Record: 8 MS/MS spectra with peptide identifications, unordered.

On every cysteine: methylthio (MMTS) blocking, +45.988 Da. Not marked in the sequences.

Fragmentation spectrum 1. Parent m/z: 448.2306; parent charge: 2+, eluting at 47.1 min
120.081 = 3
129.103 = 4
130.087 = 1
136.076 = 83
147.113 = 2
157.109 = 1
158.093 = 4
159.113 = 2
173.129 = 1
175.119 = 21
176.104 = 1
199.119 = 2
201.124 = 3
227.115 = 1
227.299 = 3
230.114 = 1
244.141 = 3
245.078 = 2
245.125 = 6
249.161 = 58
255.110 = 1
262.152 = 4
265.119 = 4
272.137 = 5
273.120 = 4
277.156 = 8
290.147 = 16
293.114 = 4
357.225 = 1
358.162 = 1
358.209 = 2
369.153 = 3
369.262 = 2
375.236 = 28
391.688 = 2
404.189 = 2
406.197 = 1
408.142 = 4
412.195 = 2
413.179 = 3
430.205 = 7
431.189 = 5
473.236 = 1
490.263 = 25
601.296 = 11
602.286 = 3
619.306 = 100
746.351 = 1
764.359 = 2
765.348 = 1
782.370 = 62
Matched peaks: 175.12 is y1 | 262.15 is y2 | 375.24 is y3 | 490.26 is y4 | 619.31 is y5 | 782.37 is y6 | 391.69 is y6^2 | 277.16 is b2 | 406.20 is b3 | 157.11 is y1-18 | 158.09 is y1-17 | 244.14 is y2-18 | 245.13 is y2-17 | 357.23 is y3-18 | 358.21 is y3-17 | 473.24 is y4-17 | 601.30 is y5-18 | 764.36 is y6-18 | 765.35 is y6-17 | 249.16 is a2 | 173.13 is int(LS-28) | 201.12 is int(LS) | 245.08 is int(ED) | 265.12 is int(YE-28) | 293.11 is int(YE) | 358.16 is int(EDL) | 408.14 is int(YED) | 136.08 is imm(Y)
Likeliest peptide: LYEDLSR (99%)
Bonds covered: 6 of 6

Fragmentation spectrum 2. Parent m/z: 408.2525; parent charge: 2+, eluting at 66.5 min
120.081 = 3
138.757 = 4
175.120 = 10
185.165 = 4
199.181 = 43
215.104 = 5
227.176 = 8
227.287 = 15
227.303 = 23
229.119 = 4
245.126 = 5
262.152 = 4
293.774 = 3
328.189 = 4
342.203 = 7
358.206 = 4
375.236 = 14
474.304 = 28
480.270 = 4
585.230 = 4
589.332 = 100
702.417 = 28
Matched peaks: 175.12 is y1 | 262.15 is y2 | 375.24 is y3 | 474.30 is y4 | 589.33 is y5 | 702.42 is y6 | 227.18 is b2 | 342.20 is b3 | 245.13 is y2-17 | 358.21 is y3-17 | 199.18 is a2 | 215.10 is int(DV) | 229.12 is int(LD) | 328.19 is int(LDV)
Likeliest peptide: LLDVLSR (99%)
Bonds covered: 6 of 6

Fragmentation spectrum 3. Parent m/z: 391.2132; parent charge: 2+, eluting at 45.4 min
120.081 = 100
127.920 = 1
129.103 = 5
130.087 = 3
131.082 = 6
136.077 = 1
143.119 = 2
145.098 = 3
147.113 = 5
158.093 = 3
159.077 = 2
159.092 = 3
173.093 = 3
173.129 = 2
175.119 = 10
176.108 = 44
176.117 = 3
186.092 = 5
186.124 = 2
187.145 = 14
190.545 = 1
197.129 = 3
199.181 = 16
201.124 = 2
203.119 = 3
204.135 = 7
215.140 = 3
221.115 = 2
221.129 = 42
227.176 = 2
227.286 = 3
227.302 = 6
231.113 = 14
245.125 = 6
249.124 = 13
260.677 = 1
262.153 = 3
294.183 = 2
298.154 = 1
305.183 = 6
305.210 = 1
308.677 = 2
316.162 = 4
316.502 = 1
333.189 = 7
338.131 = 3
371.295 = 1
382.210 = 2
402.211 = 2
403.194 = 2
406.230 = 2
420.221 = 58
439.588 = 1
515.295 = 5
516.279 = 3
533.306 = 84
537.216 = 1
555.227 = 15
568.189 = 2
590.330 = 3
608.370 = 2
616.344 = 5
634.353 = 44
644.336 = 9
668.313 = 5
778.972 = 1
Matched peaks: 175.12 is y1 | 262.15 is y2 | 333.19 is y3 | 420.22 is y4 | 533.31 is y5 | 634.35 is y6 | 249.12 is b2 | 158.09 is y1-17 | 245.13 is y2-17 | 316.16 is y3-17 | 402.21 is y4-18 | 403.19 is y4-17 | 515.30 is y5-18 | 516.28 is y5-17 | 616.34 is y6-18 | 308.68 is y6-18^2 | 231.11 is b2-18 | 221.13 is a2 | 382.21 is p-18^2 | 131.08 is int(SA-28) | 159.08 is int(SA) | 173.13 is int(LS-28) | 187.15 is int(TL-28) | 197.13 is int(TL-18) | 201.12 is int(LS) | 215.14 is int(TL) | 120.08 is imm(F)
Likeliest peptide: FTLSASR (99%)
Bonds covered: 6 of 6

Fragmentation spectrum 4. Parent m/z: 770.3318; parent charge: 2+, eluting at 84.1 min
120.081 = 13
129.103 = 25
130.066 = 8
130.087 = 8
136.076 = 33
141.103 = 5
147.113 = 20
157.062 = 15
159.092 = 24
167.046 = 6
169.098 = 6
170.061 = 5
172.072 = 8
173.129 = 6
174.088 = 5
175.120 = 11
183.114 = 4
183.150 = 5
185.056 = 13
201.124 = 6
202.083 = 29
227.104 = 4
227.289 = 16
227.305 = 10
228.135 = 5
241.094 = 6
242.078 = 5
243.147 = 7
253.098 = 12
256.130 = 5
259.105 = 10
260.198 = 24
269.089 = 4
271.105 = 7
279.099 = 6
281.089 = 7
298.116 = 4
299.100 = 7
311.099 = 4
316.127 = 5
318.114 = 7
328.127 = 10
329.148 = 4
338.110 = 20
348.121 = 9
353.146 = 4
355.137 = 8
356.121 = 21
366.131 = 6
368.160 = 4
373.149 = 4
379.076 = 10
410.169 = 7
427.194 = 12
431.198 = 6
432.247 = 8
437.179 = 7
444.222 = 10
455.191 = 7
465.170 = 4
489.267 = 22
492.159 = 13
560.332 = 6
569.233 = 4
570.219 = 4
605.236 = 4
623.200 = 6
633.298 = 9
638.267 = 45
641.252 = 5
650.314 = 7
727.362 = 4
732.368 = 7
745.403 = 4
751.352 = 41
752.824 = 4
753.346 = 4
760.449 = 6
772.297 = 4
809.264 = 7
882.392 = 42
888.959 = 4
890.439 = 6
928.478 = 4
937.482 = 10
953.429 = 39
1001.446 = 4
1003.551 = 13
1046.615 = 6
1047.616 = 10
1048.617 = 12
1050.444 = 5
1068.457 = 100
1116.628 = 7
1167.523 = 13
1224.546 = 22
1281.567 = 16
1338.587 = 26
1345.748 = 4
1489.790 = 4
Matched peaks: 147.11 is y1 | 260.20 is y2 | 432.25 is y4 | 489.27 is y5 | 638.27 is y6 | 751.35 is y7 | 882.39 is y8 | 953.43 is y9 | 1068.46 is y10 | 1167.52 is y11 | 1224.55 is y12 | 1281.57 is y13 | 1338.59 is y14 | 202.08 is b2 | 259.11 is b3 | 316.13 is b4 | 373.15 is b5 | 129.10 is y1-18 | 130.09 is y1-17 | 1050.44 is y10-18 | 185.06 is b2-17 | 241.09 is b3-18 | 242.08 is b3-17 | 298.12 is b4-18 | 299.10 is b4-17 | 355.14 is b5-18 | 356.12 is b5-17 | 455.19 is b6-17 | 569.23 is b7-18 | 570.22 is b7-17 | 641.25 is b8-17 | 772.30 is b9-17 | 174.09 is a2 | 172.07 is int(NG) | 318.11 is int(DAM) | 329.15 is int(GGVD) | 379.08 is int(CGGD) | 431.20 is int(DAML) | 465.17 is int(AMLC)
Likeliest peptide: SNGGGVDAMLCGGDIK (98%)
Bonds covered: 13 of 15

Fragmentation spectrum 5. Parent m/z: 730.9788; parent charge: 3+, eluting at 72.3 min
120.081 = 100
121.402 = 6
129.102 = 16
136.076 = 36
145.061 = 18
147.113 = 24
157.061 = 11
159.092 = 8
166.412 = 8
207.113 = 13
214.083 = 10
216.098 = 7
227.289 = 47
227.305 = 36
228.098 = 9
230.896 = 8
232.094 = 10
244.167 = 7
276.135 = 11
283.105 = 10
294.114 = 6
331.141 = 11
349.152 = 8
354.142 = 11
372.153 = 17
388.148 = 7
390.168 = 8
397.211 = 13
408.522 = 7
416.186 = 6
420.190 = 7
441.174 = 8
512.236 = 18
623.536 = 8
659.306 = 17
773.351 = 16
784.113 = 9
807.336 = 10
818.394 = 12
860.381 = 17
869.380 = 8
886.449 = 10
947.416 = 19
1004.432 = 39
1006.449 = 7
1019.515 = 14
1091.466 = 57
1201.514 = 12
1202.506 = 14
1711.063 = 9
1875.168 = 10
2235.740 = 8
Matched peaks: 147.11 is y1 | 397.21 is y3 | 512.24 is y4 | 659.31 is y5 | 773.35 is y6 | 860.38 is y7 | 947.42 is y8 | 1004.43 is y9 | 1091.47 is y10 | 145.06 is b2 | 232.09 is b3 | 390.17 is b5 | 129.10 is y1-18 | 1201.51 is y11-18 | 1202.51 is y11-17 | 214.08 is b3-18 | 372.15 is b5-18 | 807.34 is b10-18 | 216.10 is int(QS) | 276.14 is int(FQ) | 331.14 is int(SNF-18) | 349.15 is int(SNF) | 420.19 is int(GSFQ) | 120.08 is imm(F) | 136.08 is imm(Y)
Likeliest peptide: SGSSASFGGSFQSGSSNFDSYK (99%)
Bonds covered: 12 of 21

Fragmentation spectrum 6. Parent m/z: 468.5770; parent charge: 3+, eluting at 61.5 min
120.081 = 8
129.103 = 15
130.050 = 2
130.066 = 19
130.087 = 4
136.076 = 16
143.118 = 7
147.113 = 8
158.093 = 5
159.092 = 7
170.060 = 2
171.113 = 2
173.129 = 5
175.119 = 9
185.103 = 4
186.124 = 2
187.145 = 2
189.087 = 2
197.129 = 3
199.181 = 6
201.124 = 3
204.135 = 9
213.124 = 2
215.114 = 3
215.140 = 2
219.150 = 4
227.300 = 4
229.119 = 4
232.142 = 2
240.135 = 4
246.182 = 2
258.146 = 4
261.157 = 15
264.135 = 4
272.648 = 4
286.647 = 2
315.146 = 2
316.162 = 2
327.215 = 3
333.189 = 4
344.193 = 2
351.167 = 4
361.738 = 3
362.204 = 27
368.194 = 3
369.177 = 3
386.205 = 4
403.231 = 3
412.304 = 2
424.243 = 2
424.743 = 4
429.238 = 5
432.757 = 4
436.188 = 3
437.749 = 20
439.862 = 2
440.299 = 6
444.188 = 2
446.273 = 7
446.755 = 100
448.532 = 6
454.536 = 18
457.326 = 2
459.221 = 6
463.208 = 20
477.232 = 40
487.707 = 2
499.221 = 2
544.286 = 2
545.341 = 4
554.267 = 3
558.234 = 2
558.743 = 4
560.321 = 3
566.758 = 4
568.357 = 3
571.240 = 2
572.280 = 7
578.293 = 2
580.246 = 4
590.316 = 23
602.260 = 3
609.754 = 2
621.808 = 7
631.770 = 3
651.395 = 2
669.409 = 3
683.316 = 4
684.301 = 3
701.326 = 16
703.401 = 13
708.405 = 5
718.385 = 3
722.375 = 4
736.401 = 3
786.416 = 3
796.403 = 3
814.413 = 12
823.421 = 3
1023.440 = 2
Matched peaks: 147.11 is y1 | 204.14 is y2 | 261.16 is y3 | 362.20 is y4 | 477.23 is y5 | 590.32 is y6 | 703.40 is y7 | 258.15 is b2 | 386.21 is b3 | 572.28 is b4 | 286.65 is b4^2 | 701.33 is b5 | 351.17 is b5^2 | 814.41 is b6 | 129.10 is y1-18 | 130.09 is y1-17 | 186.12 is y2-18 | 344.19 is y4-18 | 459.22 is y5-18 | 240.14 is b2-18 | 368.19 is b3-18 | 369.18 is b3-17 | 683.32 is b5-18 | 684.30 is b5-17 | 796.40 is b6-18 | 544.29 is a4 | 786.42 is a6 | 444.19 is int(EQW) | 159.09 is imm(W)
Likeliest peptide: KEQWELIDTGGK (99%)
Bonds covered: 10 of 11

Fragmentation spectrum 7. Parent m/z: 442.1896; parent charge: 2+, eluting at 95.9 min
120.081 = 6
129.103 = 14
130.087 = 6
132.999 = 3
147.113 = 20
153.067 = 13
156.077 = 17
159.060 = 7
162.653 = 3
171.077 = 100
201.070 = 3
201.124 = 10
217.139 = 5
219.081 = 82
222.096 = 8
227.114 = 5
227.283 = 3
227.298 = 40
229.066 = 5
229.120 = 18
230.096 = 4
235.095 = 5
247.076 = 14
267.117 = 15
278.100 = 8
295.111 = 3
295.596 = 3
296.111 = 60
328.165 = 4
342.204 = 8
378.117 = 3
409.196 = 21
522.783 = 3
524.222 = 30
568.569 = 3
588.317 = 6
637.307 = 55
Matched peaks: 147.11 is y1 | 296.11 is y2 | 409.20 is y3 | 524.22 is y4 | 637.31 is y5 | 247.08 is b2 | 129.10 is y1-18 | 130.09 is y1-17 | 278.10 is y2-18 | 229.07 is b2-18 | 219.08 is a2 | 201.12 is int(LD-28) | 229.12 is int(LD) | 342.20 is int(LDI) | 378.12 is int(DIC)
Likeliest peptide: DMLDICK (99%)
Bonds covered: 5 of 6

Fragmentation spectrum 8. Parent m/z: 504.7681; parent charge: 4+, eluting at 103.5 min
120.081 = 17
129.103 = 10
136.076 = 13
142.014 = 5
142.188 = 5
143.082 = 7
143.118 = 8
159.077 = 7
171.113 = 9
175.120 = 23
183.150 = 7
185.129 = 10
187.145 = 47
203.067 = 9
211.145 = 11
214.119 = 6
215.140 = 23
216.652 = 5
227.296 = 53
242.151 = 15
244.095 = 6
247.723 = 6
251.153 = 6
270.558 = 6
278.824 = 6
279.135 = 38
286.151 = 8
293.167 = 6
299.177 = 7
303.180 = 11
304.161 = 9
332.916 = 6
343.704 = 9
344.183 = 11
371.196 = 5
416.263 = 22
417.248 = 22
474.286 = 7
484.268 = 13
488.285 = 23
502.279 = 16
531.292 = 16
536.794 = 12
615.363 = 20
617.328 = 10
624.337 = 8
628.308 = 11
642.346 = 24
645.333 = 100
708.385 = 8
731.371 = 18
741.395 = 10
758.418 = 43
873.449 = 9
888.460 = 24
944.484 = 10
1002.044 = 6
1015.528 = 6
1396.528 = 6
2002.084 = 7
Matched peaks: 175.12 is y1 | 304.16 is y2 | 417.25 is y3 | 488.29 is y4 | 617.33 is y5 | 731.37 is y6 | 873.45 is y8 | 944.48 is y9 | 1015.53 is y10 | 502.28 is b4 | 615.36 is b5 | 343.70 is b6^2 | 888.46 is b8 | 536.79 is b10^2 | 286.15 is y2-18 | 484.27 is b4-18 | 299.18 is b5-18^2 | 474.29 is a4 | 214.12 is int(AAA) | 371.20 is int(DIAA) | 120.08 is imm(F)
Likeliest peptide: RFPTLASDIAAAANEALER (99%)
Bonds covered: 13 of 18

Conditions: The material is from Arabidopsis thaliana. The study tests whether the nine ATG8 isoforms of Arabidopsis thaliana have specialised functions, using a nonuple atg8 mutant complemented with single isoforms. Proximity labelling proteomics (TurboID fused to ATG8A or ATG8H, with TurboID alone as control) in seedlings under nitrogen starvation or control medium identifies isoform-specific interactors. Recorded for this sample: strain: Col-0; material: seedlings, 7-day-old; extract: streptavidin pull-down of biotinylated proteins, on-bead trypsin digest. Cleavage enzyme: trypsin. MS instrument: Orbitrap Exploris 480 | fragmentation: HCD.